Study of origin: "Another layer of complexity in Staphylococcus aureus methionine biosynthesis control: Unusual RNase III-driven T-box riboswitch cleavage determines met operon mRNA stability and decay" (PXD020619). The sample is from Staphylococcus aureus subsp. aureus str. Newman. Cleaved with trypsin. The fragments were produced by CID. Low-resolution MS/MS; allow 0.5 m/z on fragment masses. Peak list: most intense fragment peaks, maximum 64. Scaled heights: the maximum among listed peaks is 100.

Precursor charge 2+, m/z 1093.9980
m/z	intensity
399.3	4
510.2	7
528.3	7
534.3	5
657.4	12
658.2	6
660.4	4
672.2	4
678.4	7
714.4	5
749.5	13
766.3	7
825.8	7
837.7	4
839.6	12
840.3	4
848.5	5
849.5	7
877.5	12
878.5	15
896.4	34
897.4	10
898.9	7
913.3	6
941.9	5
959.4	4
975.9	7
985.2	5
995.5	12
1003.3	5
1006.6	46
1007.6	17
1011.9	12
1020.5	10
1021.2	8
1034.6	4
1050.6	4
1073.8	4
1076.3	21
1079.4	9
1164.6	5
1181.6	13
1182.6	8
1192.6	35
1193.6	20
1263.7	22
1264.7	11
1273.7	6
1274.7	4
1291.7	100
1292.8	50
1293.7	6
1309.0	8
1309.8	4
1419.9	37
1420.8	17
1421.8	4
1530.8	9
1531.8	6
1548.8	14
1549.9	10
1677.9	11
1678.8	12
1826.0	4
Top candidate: RLEEEGYEWVKEEFGSAE
Match probability: 0.99
Chemical formula: C97H139N23O35
Share of listed intensity explained: 72%
Cleavages seen: 13 of 17
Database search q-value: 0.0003
Measured neutral mass: 2185.981 Da
Stretches of unproven order: R1-E3, F14-S16
Assignments:
399.3 → b(3)
528.3 → b(4)
657.4 → b(5)
714.4 → b(6)
839.6 → b(13)^2
849.5 → a(7)
877.5 → b(7)
878.5 → y(8)-H2O
896.4 → y(8)
897.4 → y(8) iso1
985.2 → b(16)^2
995.5 → y(9)
1006.6 → b(8)
1007.6 → b(8) iso1
1020.5 → b(17)^2
1181.6 → y(10)
1182.6 → y(10) iso1
1192.6 → b(9)
1193.6 → b(9) iso1
1263.7 → a(10)
1273.7 → b(10)-H2O
1291.7 → b(10)
1292.8 → b(10) iso1
1419.9 → b(11)
1420.8 → b(11) iso1
1530.8 → y(13)
1548.8 → b(12)
1549.9 → b(12) iso1
1677.9 → b(13)
1678.8 → b(13) iso1